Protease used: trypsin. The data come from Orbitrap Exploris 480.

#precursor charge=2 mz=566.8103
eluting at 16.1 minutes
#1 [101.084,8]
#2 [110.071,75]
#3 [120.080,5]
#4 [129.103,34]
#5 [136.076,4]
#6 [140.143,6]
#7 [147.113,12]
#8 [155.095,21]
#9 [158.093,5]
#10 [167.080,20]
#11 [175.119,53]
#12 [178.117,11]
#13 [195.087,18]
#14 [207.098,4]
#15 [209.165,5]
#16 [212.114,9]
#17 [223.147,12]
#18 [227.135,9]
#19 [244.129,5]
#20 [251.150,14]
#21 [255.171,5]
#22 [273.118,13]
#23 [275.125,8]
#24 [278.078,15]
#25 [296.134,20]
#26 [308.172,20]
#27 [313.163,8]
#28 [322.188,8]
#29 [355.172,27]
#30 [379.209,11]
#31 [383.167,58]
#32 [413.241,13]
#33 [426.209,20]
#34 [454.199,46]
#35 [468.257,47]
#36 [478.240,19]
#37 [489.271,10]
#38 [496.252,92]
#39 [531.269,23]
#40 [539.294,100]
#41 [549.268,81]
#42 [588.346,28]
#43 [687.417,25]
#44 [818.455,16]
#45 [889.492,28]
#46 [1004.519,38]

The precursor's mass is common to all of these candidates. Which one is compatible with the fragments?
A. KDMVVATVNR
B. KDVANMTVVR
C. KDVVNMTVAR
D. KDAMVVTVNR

Answer: D

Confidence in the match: 0.99
Interpreted peaks: 158.093 is y1-17 | 175.119 is y1 | 244.129 is b2 | 588.346 is y5 | 687.417 is y6 | 818.455 is y7 | 889.492 is y8 | 1004.519 is y9